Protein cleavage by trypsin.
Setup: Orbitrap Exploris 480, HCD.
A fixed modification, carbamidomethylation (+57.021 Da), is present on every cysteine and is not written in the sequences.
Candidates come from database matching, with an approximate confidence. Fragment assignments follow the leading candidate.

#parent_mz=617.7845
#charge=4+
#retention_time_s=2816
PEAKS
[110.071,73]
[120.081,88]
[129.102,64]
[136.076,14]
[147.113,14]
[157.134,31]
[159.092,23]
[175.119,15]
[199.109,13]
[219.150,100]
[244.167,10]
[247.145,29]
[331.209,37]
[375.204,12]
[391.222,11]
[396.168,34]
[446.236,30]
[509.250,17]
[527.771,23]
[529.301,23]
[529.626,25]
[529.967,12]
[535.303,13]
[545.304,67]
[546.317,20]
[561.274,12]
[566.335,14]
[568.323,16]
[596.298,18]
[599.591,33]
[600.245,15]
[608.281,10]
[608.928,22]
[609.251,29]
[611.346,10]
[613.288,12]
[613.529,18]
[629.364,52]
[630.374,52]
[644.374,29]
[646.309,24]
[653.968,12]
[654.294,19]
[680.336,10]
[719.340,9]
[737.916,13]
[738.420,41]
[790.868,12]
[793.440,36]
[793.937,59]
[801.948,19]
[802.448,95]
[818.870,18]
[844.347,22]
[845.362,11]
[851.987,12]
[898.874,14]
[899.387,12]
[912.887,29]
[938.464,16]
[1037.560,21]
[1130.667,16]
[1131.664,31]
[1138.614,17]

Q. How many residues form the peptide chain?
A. Residues: 22.

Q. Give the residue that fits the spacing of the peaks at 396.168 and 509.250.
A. Here the gap is 113.082, a match for leucine or isoleucine (L/I) with its residue mass of 113.084.

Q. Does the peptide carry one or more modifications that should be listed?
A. Yes, this peptide has cyclisation to pyroglutamate on the N-terminus.

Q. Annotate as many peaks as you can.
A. y1+ 175.119, y3+ 331.209, y4+ 446.236, y5+ 545.304, y6+ 644.374, y7++ 391.222, y10++ 527.771, y11++ 596.298, y16++ 818.870, y17+++ 608.281, y18+++ 653.968, b3+ 396.168, b4+ 509.250, b5+ 646.309, b15++ 844.347, b16++ 912.887, b16+++ 608.928, prec-H2O++++ 613.288, prec-NH3++++ 613.529, H immonium 110.071, F immonium 120.081, W immonium 159.092

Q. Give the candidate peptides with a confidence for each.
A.
  [Gln->pyro-Glu]-QFHLHWGSADDHGSEHVVDGVR 99%

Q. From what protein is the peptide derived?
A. Carbonic anhydrase 13 (Ca13, Q9D6N1), residues 93 to 114.